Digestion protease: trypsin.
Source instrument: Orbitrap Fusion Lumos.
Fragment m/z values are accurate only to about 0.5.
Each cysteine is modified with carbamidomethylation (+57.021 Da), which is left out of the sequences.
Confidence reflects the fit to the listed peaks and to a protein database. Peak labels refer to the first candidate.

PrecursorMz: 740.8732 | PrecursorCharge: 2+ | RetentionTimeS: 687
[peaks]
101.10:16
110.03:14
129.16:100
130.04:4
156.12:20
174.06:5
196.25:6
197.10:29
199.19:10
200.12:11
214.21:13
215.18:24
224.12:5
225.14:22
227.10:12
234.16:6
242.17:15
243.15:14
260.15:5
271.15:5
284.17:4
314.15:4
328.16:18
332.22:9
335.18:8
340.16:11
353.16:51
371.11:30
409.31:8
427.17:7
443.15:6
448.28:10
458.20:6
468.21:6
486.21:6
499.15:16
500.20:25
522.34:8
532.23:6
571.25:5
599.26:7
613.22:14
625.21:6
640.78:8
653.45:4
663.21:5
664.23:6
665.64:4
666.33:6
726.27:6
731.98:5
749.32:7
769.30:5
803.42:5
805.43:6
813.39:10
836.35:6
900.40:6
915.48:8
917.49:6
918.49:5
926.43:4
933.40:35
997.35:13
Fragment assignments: 129.16 is y1-H2O, 215.18 is a2, 225.14 is b2-H2O, 234.16 is y2, 243.15 is b2, 335.18 is y3, 353.16 is b3-H2O, 371.11 is b3, 448.28 is y4, 499.15 is y9(2+), 666.33 is y6, 731.98 is prec-H2O(2+), 813.39 is y7, 900.40 is y8, 997.35 is y9
Candidate peptides:
1) ELQLPSM[+15.9949]SMLTSK: 80%
2) ELQLPSMSM[+15.9949]LTSK: 20%
Observed mass: 1479.732 Da